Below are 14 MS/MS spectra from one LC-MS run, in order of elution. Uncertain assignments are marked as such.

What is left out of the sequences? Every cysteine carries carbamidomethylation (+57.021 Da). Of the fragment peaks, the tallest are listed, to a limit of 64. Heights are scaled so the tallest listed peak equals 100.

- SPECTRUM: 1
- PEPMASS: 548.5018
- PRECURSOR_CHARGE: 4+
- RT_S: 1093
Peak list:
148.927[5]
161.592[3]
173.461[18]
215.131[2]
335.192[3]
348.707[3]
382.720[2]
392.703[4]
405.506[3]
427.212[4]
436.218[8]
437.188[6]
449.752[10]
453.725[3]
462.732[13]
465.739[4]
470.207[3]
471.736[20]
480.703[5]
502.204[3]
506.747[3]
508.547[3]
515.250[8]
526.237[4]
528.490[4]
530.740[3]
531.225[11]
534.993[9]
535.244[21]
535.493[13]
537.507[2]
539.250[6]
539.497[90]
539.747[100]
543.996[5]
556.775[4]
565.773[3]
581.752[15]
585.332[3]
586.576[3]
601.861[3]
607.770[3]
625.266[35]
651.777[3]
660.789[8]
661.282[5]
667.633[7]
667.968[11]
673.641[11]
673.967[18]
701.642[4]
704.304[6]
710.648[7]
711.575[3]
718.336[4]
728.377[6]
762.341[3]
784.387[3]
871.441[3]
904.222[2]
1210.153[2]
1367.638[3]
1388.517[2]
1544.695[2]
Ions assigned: 437.188 -> y7++, 480.703 -> y8++ +S, 531.225 -> y9++ +T, 581.752 -> y10++ +T, 625.266 -> y11++ +S, 660.789 -> y12++ +A, 704.304 -> y13++ +S, 673.641 -> y19+++, 530.740 -> y20++++ +T, 335.192 -> b7++, 784.387 -> b8 +D, 392.703 -> b8++, 871.441 -> b9 +S, 436.218 -> b9++, 471.736 -> b10++ +A, 515.250 -> b11++ +S, 565.773 -> b12++ +T, 651.777 -> y12-H2O++, 427.212 -> b9-H2O++, 462.732 -> b10-H2O++, 506.747 -> b11-NH3++, 556.775 -> b12-H2O++, 543.996 -> p-H2O++++
Match: ATARPATDSASTTSGDTCHQR
Chance of being right: 0.90
From protein: A-kinase anchor protein 6 (Akap6, Q2VEB4) | Protein's organism: Mus musculus | Measured neutral mass: 2189.978 Da

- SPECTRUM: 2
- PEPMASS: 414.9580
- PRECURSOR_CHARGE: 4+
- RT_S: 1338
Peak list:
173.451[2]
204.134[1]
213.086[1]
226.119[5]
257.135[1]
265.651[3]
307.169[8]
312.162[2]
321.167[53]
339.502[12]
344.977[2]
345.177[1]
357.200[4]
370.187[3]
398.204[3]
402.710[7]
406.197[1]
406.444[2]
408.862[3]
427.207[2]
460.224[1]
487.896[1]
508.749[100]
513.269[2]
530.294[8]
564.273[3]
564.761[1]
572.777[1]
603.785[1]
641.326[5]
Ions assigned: 204.134 -> y2 +GK, 402.710 -> y7++, 460.224 -> y8++ +D, 508.749 -> y9++ +P, 339.502 -> y9+++, 572.777 -> y10++ +Q, 345.177 -> b3 +KTD, 513.269 -> b5 +AP, 257.135 -> b5++, 641.326 -> b6 +Q, 321.167 -> b6++, 427.207 -> b8++ +PD, 398.204 -> b4-H2O, 312.162 -> b6-H2O++, 213.086 -> internal PD, 226.119 -> internal PQ
Match: KTDAPQPDVKDEEGK
Chance of being right: 0.90
From protein: Calnexin (Canx, P35564) | Protein's organism: Mus musculus | Measured neutral mass: 1655.803 Da

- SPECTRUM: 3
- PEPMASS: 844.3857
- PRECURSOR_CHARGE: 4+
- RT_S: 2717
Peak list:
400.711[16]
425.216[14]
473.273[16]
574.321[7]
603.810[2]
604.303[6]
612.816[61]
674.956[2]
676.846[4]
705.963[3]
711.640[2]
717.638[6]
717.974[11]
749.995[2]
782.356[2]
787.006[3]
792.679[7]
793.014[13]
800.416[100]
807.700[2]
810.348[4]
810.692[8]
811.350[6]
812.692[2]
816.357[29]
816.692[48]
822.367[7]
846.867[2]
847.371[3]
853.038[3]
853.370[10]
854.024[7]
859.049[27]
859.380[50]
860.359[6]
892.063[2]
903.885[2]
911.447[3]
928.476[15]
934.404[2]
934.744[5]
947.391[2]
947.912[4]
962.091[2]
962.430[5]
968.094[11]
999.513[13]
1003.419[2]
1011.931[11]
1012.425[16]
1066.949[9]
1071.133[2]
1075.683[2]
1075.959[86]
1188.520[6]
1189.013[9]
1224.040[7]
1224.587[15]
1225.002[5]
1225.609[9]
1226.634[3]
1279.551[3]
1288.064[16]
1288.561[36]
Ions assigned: 473.273 -> y4, 574.321 -> y5 +T, 800.416 -> y7 +PE, 400.711 -> y7++, 928.476 -> y8 +Q, 999.513 -> y9 +A, 612.816 -> y11++ +PQ, 676.846 -> y12++ +Q, 782.356 -> b13++, 846.867 -> b14++ +E, 903.885 -> b15++ +N, 1011.931 -> b17++ +SE, 674.956 -> b17+++, 1075.959 -> b18++ +Q, 717.638 -> b18+++, 749.995 -> b19+++ +P, 1188.520 -> b20++ +Q, 792.679 -> b20+++, 1224.040 -> b21++ +A, 816.357 -> b21+++, 1288.064 -> b22++ +Q, 859.049 -> b22+++, 934.404 -> b24+++ +PE, 968.094 -> b25+++ +T, 911.447 -> y8-NH3, 603.810 -> y11-H2O++, 604.303 -> y11-NH3++, 1003.419 -> b17-NH3++, 1066.949 -> b18-H2O++, 1279.551 -> b22-NH3++, 425.216 -> internal QPQA, 717.974 -> b18+++ M+1, 793.014 -> b20+++ M+1, 816.692 -> b21+++ M+1, 847.371 -> b14++ M+1, 859.380 -> b22+++ M+1, 934.744 -> b24+++ M+1, 1012.425 -> b17++ M+1, 1189.013 -> b20++ M+1, 1288.561 -> b22++ M+1
Match: ETPSRETVRSEMCENSEQPQAQPETPTQK
Chance of being right: 0.90
From protein: Reticulon-3 (Rtn3, Q9ES97) | Protein's organism: Mus musculus | Measured neutral mass: 3373.514 Da

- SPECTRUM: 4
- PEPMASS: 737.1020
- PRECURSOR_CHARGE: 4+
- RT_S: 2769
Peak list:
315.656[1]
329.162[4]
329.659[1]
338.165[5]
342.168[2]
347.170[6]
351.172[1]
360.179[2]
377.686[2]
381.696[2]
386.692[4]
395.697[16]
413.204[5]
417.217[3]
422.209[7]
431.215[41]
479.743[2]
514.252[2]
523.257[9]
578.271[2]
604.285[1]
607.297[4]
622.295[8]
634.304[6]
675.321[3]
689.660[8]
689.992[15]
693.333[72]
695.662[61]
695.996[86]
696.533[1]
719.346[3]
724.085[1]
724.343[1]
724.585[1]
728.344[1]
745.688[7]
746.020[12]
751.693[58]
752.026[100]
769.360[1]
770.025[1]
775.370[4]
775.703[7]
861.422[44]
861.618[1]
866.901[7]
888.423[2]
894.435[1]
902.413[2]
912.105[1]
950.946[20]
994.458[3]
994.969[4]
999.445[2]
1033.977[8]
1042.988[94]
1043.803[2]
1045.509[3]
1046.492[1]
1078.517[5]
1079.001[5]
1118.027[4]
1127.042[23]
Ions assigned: 866.901 -> y15++, 578.271 -> y15+++, 902.413 -> y16++ +A, 950.946 -> y17++ +P, 634.304 -> y17+++, 994.458 -> y18++ +S, 1042.988 -> y19++ +P, 695.662 -> y19+++, 1078.517 -> y20++ +A, 719.346 -> y20+++, 1127.042 -> y21++ +P, 751.693 -> y21+++, 775.370 -> y22+++ +A, 622.295 -> b7, 693.333 -> b8 +A, 347.170 -> b8++, 395.697 -> b9++ +P, 861.422 -> b10 +A, 431.215 -> b10++, 479.743 -> b11++ +P, 1045.509 -> b12 +S, 523.257 -> b12++, 607.297 -> b14++ +PA, 999.445 -> y8-NH3, 1033.977 -> y19-H2O++, 1118.027 -> y21-H2O++, 604.285 -> b7-H2O, 675.321 -> b8-H2O, 338.165 -> b8-H2O++, 386.692 -> b9-H2O++, 422.209 -> b10-H2O++, 514.252 -> b12-H2O++, 695.996 -> y19+++ M+1, 752.026 -> y21+++ M+1, 775.703 -> y22+++ M+1
Match: GHAPSTAAPAPSPAPMSSSVQSDEERQPR
Chance of being right: 0.90
From protein: Transmembrane protein 163 (Tmem163, Q8C996) | Protein's organism: Mus musculus | Measured neutral mass: 2944.379 Da

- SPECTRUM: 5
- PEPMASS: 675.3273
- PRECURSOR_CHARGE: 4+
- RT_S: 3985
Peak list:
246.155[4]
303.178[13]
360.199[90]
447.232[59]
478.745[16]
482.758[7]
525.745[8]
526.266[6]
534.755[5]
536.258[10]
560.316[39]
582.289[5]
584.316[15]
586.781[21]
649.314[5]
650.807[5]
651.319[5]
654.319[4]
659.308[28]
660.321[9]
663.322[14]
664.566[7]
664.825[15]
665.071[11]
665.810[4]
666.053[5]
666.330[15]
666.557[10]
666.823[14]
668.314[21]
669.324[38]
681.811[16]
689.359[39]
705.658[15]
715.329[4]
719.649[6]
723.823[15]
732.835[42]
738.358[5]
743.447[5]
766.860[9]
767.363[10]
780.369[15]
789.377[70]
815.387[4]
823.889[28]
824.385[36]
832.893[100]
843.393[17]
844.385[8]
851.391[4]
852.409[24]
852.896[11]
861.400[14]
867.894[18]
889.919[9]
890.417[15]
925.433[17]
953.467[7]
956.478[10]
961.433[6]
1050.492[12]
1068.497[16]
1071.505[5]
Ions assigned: 681.811 -> y12++, 738.358 -> y13++ +L, 766.860 -> y14++ +G, 824.385 -> y15++ +D, 867.894 -> y16++ +S, 705.658 -> y19+++ +PPW, 584.316 -> b6, 482.758 -> b9++ +PPW, 526.266 -> b10++ +S, 789.377 -> b22+++, 851.391 -> b24+++ +EG, 815.387 -> y15-H2O++, 660.321 -> b13-NH3++, 767.363 -> y14++ M+1
Match: APTRGTPPWSDGLTTDDSERPQEGK
Chance of being right: 0.90
From protein: Rab-like protein 6 (Rabl6, Q5U3K5) | Protein's organism: Mus musculus | Measured neutral mass: 2697.280 Da

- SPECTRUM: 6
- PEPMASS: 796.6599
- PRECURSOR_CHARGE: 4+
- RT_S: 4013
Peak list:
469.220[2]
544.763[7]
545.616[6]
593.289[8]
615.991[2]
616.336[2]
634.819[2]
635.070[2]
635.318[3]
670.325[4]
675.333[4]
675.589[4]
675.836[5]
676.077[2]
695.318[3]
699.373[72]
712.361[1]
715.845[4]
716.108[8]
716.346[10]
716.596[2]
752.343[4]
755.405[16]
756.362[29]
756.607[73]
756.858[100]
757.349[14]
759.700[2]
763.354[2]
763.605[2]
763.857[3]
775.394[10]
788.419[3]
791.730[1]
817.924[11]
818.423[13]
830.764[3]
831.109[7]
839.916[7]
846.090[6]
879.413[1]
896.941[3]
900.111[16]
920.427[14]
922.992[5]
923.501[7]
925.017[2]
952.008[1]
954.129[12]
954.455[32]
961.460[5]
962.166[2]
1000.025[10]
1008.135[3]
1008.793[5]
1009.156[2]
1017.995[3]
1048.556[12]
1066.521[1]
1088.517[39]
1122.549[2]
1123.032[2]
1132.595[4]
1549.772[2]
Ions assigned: 817.924 -> y18++, 545.616 -> y18+++, 922.992 -> y20++ +PL, 1000.025 -> y22++ +PG, 1048.556 -> y23++ +P, 699.373 -> y23+++, 1132.595 -> y25++ +PA, 755.405 -> y25+++, 469.220 -> b4, 695.318 -> b6 +PE, 752.343 -> b7 +G, 920.427 -> b9 +PA, 1088.517 -> b11 +PA, 544.763 -> b11++, 593.289 -> b12++ +P, 670.325 -> b14++ +PG, 1549.772 -> b16 +PL, 775.394 -> b16++, 712.361 -> y16-NH3++, 818.423 -> y18++ M+1, 923.501 -> y20++ M+1
Match: HYPAPEGPAPAPPGPLPPAPNSGTGPSGVAGGRR
Chance of being right: 0.60
Measured neutral mass: 3182.610 Da

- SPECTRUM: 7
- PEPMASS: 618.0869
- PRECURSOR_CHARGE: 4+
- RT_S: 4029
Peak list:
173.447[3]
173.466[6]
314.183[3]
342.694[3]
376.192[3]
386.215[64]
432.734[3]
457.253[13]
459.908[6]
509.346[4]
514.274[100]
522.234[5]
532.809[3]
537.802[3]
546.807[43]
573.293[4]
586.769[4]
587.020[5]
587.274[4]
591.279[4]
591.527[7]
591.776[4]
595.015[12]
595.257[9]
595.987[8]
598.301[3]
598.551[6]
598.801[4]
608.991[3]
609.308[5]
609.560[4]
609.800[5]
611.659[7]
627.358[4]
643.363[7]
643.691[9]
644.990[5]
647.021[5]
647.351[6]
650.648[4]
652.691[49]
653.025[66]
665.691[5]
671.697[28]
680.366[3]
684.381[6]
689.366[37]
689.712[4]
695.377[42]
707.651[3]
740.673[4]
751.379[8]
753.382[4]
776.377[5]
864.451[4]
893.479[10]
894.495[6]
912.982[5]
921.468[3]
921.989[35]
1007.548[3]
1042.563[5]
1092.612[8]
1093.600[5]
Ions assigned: 386.215 -> y4, 457.253 -> y5 +A, 514.274 -> y6 +G, 627.358 -> y7 +L, 314.183 -> y7++, 684.381 -> y8 +G, 342.694 -> y8++, 689.366 -> y16++, 573.293 -> y20+++, 509.346 -> b5, 1092.612 -> b12, 546.807 -> b12++, 893.479 -> b20++, 595.987 -> b20+++, 921.989 -> b21++ +G, 652.691 -> b22+++ +L, 671.697 -> b23+++ +G, 1042.563 -> b24++ +A, 695.377 -> b24+++, 680.366 -> y16-H2O++, 537.802 -> b12-H2O++, 912.982 -> b21-H2O++, 653.025 -> b22+++ M+1
Match: KGPLIVSGPDGAPAKGDGPAGLGAPGGR
Chance of being right: 0.90
From protein: Sodium- and chloride-dependent creatine transporter 1 (Slc6a8, Q8VBW1) | Protein's organism: Mus musculus | Measured neutral mass: 2468.318 Da

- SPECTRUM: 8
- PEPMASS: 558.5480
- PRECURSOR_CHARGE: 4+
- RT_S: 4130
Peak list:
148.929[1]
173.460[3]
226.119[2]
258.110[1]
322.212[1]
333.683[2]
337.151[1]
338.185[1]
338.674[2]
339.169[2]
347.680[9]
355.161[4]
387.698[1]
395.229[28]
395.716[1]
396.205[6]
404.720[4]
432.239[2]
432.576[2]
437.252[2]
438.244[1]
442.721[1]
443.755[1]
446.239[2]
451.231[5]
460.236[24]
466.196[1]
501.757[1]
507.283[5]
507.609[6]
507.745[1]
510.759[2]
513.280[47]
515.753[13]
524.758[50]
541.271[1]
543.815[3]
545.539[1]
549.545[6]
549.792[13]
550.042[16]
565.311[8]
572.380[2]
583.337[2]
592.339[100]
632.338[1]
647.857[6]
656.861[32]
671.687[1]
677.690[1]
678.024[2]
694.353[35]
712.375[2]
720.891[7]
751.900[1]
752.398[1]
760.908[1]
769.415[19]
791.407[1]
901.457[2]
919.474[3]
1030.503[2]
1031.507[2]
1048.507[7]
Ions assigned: 572.380 -> y5, 322.212 -> y6++ +A, 443.755 -> y8++ +QD, 543.815 -> y10++ +SL, 592.339 -> y11++ +P, 395.229 -> y11+++, 656.861 -> y12++ +E, 438.244 -> y12+++, 720.891 -> y13++ +Q, 769.415 -> y14++ +P, 513.280 -> y14+++, 677.690 -> y18+++, 338.185 -> b3 +SIH, 437.252 -> b4 +V, 565.311 -> b5 +Q, 694.353 -> b6 +E, 347.680 -> b6++, 791.407 -> b7 +P, 396.205 -> b7++, 919.474 -> b8 +Q, 460.236 -> b8++, 1048.507 -> b9 +E, 524.758 -> b9++, 583.337 -> y11-H2O++, 647.857 -> y12-H2O++, 712.375 -> y13-NH3++, 760.908 -> y14-NH3++, 338.674 -> b6-H2O++, 339.169 -> b6-NH3++, 387.698 -> b7-NH3++, 901.457 -> b8-H2O, 451.231 -> b8-H2O++, 1030.503 -> b9-H2O, 515.753 -> b9-H2O++, 226.119 -> internal PQ, 258.110 -> internal QE, 337.151 -> internal QEP-H2O, 355.161 -> internal QEP, 678.024 -> y18+++ M+1, 1031.507 -> b9-H2O M+1
Match: SIHVQEPQEPSLQDASLKPK
Chance of being right: 0.99
From protein: Bridge-like lipid transfer protein family member 1 (Bltp1, A2AAE1) | Protein's organism: Mus musculus | Measured neutral mass: 2230.163 Da

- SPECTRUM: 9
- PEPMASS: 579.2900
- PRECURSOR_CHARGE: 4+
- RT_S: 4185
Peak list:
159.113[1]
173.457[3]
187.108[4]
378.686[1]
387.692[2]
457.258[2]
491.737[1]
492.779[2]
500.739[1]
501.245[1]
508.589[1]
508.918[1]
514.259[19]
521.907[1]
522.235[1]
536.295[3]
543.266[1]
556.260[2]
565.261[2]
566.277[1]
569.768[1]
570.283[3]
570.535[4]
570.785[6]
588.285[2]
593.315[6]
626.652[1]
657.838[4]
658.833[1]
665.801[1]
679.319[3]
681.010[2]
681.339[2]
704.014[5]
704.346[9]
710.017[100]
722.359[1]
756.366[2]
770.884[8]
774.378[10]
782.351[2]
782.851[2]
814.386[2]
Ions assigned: 457.258 -> y8++, 492.779 -> y9++ +A, 536.295 -> y10++ +S, 593.315 -> y11++ +N, 657.838 -> y12++ +E, 722.359 -> y13++ +E, 770.884 -> y14++ +P, 514.259 -> y14+++, 543.266 -> y15+++ +S, 626.652 -> y17+++ +HL, 681.010 -> y18+++ +Y, 710.017 -> y19+++ +S, 187.108 -> b2 +SV, 774.378 -> b7, 387.692 -> b7++, 500.739 -> b9++ +PE, 565.261 -> b10++ +E, 665.801 -> b12++ +NS, 756.366 -> b7-H2O, 378.686 -> b7-H2O++, 491.737 -> b9-H2O++, 159.113 -> a2, 501.245 -> internal SYHL, 681.339 -> y18+++ M+1
Match: SVSYHLSPEENSAPDALVRDK
Chance of being right: 0.99
Measured neutral mass: 2313.131 Da

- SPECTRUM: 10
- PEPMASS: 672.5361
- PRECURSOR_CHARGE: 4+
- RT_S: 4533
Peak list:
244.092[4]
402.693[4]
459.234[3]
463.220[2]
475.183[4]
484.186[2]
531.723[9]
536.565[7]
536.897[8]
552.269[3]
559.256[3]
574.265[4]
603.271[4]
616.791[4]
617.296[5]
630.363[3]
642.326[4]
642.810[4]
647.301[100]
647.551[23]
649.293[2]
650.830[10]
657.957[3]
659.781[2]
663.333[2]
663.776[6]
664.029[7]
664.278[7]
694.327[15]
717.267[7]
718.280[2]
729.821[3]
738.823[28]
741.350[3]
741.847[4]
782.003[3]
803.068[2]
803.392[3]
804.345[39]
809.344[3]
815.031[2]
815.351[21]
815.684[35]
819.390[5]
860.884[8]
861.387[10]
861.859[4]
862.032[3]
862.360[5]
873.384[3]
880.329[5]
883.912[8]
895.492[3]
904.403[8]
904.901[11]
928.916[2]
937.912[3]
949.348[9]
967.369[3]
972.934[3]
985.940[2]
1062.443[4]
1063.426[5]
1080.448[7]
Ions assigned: 402.693 -> y6++, 459.234 -> y7++ +L, 552.269 -> y9++ +DA, 616.791 -> y10++ +E, 738.823 -> y12++ +ED, 804.345 -> y13++ +M, 536.565 -> y13+++, 860.884 -> y14++ +L, 574.265 -> y14+++, 904.403 -> y15++ +S, 603.271 -> y15+++, 985.940 -> y16++ +Y, 815.351 -> y20+++, 244.092 -> b2 +NE, 717.267 -> b6, 880.329 -> b7 +Y, 967.369 -> b8 +S, 1080.448 -> b9 +L, 729.821 -> y12-H2O++, 949.348 -> b8-H2O, 1062.443 -> b9-H2O, 1063.426 -> b9-NH3, 536.897 -> y13+++ M+1, 617.296 -> y10++ M+1, 815.684 -> y20+++ M+1, 861.387 -> y14++ M+1, 904.901 -> y15++ M+1
Match: NETEDQYSLMEDEDALPHHEER
Chance of being right: 0.90
From protein: Phosphatidylinositol 3-kinase regulatory subunit beta (Pik3r2, O08908) | Protein's organism: Mus musculus | Measured neutral mass: 2686.115 Da

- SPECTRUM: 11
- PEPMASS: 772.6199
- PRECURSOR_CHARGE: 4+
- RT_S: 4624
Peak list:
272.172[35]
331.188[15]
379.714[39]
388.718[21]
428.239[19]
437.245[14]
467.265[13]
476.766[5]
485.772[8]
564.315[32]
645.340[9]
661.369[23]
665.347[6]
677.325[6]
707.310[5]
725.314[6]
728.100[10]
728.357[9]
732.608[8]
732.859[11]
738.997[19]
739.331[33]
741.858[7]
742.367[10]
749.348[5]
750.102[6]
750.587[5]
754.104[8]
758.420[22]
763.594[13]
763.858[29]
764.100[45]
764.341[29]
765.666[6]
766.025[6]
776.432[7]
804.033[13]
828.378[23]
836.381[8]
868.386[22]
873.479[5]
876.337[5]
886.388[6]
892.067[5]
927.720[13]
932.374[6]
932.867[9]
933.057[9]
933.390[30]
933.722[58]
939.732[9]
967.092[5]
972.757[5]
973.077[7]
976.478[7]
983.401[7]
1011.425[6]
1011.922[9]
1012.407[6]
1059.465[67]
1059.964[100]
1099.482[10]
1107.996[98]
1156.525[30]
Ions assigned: 828.378 -> y12++, 1059.465 -> y16++, 1107.996 -> y17++ +P, 738.997 -> y17+++, 1156.525 -> y18++ +P, 776.432 -> b8, 388.718 -> b8++, 873.479 -> b9 +P, 437.245 -> b9++, 485.772 -> b10++ +P, 1099.482 -> y17-NH3++, 467.265 -> b5-H2O, 564.315 -> b6-H2O, 661.369 -> b7-H2O, 331.188 -> b7-H2O++, 758.420 -> b8-H2O, 379.714 -> b8-H2O++, 428.239 -> b9-H2O++, 476.766 -> b10-H2O++, 739.331 -> y17+++ M+1, 1059.964 -> y16++ M+1
Match: EGGKLPPPPPPSYDPDYIQCPYCQRR
Chance of being right: 0.60
Measured neutral mass: 3086.450 Da

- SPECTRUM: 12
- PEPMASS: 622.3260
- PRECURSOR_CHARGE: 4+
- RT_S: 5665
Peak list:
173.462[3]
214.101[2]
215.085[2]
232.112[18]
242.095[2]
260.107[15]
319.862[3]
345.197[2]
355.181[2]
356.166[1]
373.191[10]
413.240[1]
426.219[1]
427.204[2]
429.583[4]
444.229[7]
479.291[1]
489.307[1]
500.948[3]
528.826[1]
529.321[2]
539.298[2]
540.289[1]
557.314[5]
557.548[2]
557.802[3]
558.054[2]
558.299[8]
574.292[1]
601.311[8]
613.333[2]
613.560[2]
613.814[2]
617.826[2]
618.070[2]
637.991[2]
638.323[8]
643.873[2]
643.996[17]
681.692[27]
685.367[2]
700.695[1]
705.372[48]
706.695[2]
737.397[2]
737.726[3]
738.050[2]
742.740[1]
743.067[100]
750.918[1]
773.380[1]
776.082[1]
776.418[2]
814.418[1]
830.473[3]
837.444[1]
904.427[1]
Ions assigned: 479.291 -> y9++, 319.862 -> y9+++, 643.873 -> y12++ +TLD, 429.583 -> y12+++, 750.918 -> y14++ +VD, 500.948 -> y14+++, 558.299 -> y16+++ +GD, 601.311 -> y17+++ +E, 643.996 -> y18+++ +Q, 681.692 -> y19+++ +L, 705.372 -> y20+++ +A, 743.067 -> y21+++ +I, 557.548 -> y21++++, 260.107 -> b2 +CV, 373.191 -> b3 +I, 444.229 -> b4 +A, 557.314 -> b5 +L, 685.367 -> b6 +Q, 814.418 -> b7 +E, 242.095 -> b2-H2O, 355.181 -> b3-H2O, 426.219 -> b4-H2O, 232.112 -> a2, 345.197 -> a3, 529.321 -> a5, 617.826 -> p-H2O++++, 618.070 -> p-NH3++++, 557.802 -> y21++++ M+1, 558.054 -> y21++++ M+2
Match: CVIALQEGDVDTLDRTAGAIRGR
Chance of being right: 0.99
From protein: Catenin alpha-2 (Ctnna2, Q61301) | Protein's organism: Mus musculus | Measured neutral mass: 2485.275 Da

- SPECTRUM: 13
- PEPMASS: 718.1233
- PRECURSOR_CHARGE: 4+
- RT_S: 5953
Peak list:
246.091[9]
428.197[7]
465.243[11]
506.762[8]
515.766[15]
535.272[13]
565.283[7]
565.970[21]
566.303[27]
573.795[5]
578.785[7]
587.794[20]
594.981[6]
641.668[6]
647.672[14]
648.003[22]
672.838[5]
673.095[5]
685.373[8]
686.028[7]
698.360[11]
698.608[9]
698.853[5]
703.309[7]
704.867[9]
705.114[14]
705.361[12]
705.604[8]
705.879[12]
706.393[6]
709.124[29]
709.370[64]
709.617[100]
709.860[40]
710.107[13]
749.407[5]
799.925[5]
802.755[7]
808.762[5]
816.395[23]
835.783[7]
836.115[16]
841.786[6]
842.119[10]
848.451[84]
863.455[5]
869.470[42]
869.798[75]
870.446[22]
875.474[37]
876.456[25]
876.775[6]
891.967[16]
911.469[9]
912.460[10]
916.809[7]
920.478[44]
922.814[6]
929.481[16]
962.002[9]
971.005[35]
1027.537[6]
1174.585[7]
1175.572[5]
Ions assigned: 705.879 -> y12++, 749.407 -> y13++ +S, 799.925 -> y14++ +T, 848.451 -> y15++ +P, 565.970 -> y15+++, 891.967 -> y16++ +S, 594.981 -> y16+++, 920.478 -> y17++ +G, 971.005 -> y18++ +T, 647.672 -> y18+++, 1027.537 -> y19++ +L, 685.373 -> y19+++, 808.762 -> y22+++ +EQL, 841.786 -> y23+++ +V, 875.474 -> y24+++ +T, 246.091 -> b2 +NM, 703.309 -> b6, 816.395 -> b7 +L, 929.481 -> b8 +L, 1174.585 -> b11 +TGS, 962.002 -> y18-H2O++, 428.197 -> b4-H2O, 911.469 -> b8-H2O, 912.460 -> b8-NH3, 566.303 -> y15+++ M+1, 648.003 -> y18+++ M+1, 842.119 -> y23+++ M+1
Match: NMTVEQLLTGSPTSPTVEPEKPTREK
Chance of being right: 0.90
From protein: (E3-independent) E2 ubiquitin-conjugating enzyme UBE2O (Ube2o, Q6ZPJ3) | Protein's organism: Mus musculus | Measured neutral mass: 2868.464 Da

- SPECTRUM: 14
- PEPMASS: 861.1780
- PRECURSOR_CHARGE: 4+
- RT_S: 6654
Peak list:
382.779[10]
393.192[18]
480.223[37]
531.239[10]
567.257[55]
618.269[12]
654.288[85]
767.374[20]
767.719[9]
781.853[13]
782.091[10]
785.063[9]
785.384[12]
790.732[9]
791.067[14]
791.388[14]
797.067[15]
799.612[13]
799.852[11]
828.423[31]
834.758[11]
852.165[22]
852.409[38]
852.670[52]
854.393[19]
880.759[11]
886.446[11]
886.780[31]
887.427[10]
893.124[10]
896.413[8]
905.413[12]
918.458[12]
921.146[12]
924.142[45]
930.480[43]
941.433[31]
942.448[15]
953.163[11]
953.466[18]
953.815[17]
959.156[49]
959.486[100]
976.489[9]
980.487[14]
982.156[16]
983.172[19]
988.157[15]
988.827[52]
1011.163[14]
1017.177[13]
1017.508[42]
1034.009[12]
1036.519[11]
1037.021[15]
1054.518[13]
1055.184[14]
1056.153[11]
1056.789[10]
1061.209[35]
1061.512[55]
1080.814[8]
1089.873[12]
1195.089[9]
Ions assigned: 393.192 -> y3 +MSR, 480.223 -> y4 +S, 567.257 -> y5 +S, 654.288 -> y6 +S, 767.374 -> y7 +L, 854.393 -> y8 +S, 941.433 -> y9 +S, 1054.518 -> y10 +L, 1036.519 -> b21++, 767.719 -> b23+++ +QT, 959.156 -> b29+++, 988.157 -> b30+++ +S, 1017.177 -> b31+++ +S, 1089.873 -> b33+++ +MS, 887.427 -> b18-NH3++, 959.486 -> b29+++ M+1, 1017.508 -> b31+++ M+1, 1037.021 -> b21++ M+1
Match: YGSRDDLVAGPGFGGARNPALQTSLSSLSSSMSR
Chance of being right: 0.90
From protein: Palmitoyltransferase ZDHHC8 (Zdhhc8, Q5Y5T5) | Protein's organism: Mus musculus | Measured neutral mass: 3440.683 Da

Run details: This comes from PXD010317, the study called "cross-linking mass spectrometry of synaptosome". Sample from Mus musculus. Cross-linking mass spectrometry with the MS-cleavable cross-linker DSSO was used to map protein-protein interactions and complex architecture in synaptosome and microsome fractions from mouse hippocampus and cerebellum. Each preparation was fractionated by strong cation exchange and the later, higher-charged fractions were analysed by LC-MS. Conditions of this sample: run type: fraction series; strain: C57BL/6; material: cerebellum; extract: synaptosome fraction; treatment: DSSO cross-linking; fraction: SCX fraction 17. Peptides were produced with trypsin as the protease. Spectra were acquired by CID fragmentation; the instrument was LTQ Orbitrap Elite.